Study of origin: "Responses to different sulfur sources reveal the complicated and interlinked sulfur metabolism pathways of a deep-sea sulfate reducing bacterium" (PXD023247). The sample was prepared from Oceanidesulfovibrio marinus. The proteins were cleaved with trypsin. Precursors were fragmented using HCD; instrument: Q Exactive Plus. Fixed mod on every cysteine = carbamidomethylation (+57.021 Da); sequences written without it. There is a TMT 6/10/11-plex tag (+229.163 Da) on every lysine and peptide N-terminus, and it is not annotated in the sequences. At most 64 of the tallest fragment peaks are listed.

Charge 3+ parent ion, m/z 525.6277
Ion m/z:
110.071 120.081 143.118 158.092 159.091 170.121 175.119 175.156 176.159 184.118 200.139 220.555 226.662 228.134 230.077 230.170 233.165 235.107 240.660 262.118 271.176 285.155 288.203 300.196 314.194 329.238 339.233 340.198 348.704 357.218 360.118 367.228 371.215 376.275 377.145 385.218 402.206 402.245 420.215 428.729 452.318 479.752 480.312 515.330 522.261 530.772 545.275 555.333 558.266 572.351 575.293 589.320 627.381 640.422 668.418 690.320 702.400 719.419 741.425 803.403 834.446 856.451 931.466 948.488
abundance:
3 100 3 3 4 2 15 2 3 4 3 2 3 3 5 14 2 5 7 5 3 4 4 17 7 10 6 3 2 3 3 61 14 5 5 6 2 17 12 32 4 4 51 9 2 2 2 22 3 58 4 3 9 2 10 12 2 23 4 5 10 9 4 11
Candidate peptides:
* HLFNDFGINLR - confident, 99%
Elemental formula: C70[13C]4H112N19[15N]O18
Monoisotopic mass: 1573.8568 Da
Error: +2.8 ppm
Bond coverage: 10 of 10
Measured neutral mass: 1573.861 Da
Order not fixed by the main ion series: none
Peak identities:
110.071 → H immonium
120.081 → F immonium
158.092 → y1-17
175.119 → y1
184.118 → b1(2+)
200.139 → internal IN-28
228.134 → internal IN
230.077 → internal ND
230.170 → cleaved tag
240.660 → b2(2+)
262.118 → internal FN
271.176 → y2-17
285.155 → internal GIN
288.203 → y2
314.194 → b3(2+)
339.233 → a1
367.228 → b1
371.215 → b4(2+)
377.145 → internal FND
385.218 → y3-17
402.245 → y3
420.215 → b5-17(2+)
428.729 → b5(2+)
452.318 → a2
480.312 → b2
515.330 → y4
522.261 → b7-17(2+)
530.772 → b7(2+)
572.351 → y5
627.381 → b3
719.419 → y6
741.425 → b4
834.446 → y7
856.451 → b5
931.466 → y8-17
948.488 → y8